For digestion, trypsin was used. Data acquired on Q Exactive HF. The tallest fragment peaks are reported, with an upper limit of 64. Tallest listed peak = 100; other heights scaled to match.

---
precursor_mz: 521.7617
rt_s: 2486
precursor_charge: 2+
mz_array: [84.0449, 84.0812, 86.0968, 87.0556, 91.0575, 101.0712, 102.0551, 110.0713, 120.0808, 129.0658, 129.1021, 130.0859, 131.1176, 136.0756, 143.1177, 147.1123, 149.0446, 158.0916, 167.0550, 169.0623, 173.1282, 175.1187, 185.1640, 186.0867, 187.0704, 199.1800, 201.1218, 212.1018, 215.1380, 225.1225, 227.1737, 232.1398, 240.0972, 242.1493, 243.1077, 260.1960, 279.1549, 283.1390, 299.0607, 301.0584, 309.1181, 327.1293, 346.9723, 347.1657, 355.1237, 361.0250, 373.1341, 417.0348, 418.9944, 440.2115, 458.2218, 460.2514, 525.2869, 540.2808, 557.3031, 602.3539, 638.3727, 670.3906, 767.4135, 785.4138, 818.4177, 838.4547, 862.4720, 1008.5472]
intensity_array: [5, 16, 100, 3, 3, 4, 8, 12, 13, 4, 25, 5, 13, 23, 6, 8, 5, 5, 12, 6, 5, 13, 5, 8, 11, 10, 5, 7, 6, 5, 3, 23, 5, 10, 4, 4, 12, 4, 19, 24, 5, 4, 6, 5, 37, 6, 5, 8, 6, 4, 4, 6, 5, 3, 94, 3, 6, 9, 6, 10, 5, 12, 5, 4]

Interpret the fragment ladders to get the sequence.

Precursor (2+) at m/z 521.7617: neutral mass 1041.509 Da.

The y ladder begins at 19.018 (water plus a proton) and is read from the C-terminus:
y1 175.1187: +156.1009 = R
y2 232.1398: +57.0211 = G
y3 347.1657: +115.0259 = D
y4 460.2514: +113.0857 = L/I
y5 557.3031: +97.0517 = P
y6 670.3906: +113.0875 = L/I
y7 785.4138: +115.0232 = D
From the final y ion to the full peptide (MH+): 257.10 = possibly A + W, or C(+57.02) + P, or E + Q

b ladder, read from the N-terminal end, beginning with a proton (1.007):
b ion 187.0704: +186.0631 = possibly W, or A + D, or E + G
b ion 373.1341: +186.0637 = possibly W, or A + D, or E + G

b 187.0704 plus y 785.4138 differs from the neutral mass plus two protons by 71.04 = A

Together the steps give <186.0631>ADLPLDGR, with each open stretch written as its mass. Any L could be I.

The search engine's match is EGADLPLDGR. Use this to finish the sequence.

EG weighs 186.064, for the gap of 186.0631.
Whole peptide: calculated 1041.509 Da, measured 1041.509.

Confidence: 99%
Peak annotations: 84.0449 [imm E-H2O], 86.0968 [imm L/I], 101.0712 [GA-CO internal], 102.0551 [a1], 129.0658 [GA internal], 158.0916 [y1-NH3], 169.0623 [b2-H2O], 175.1187 [y1], 187.0704 [b2], 232.1398 [y2], 240.0972 [b3-H2O], 279.1549 [y5²⁺], 347.1657 [y3], 355.1237 [b4-H2O], 373.1341 [b4], 460.2514 [y4], 540.2808 [y5-NH3], 557.3031 [y5], 670.3906 [y6], 785.4138 [y7]
Probably mixed in: LQNAGAGIAELNHVR (3+, m/z 521.62): 242.1493 [b2], 525.2869 [y4], 638.3727 [y5], 767.4135 [y6], 838.4547 [y7]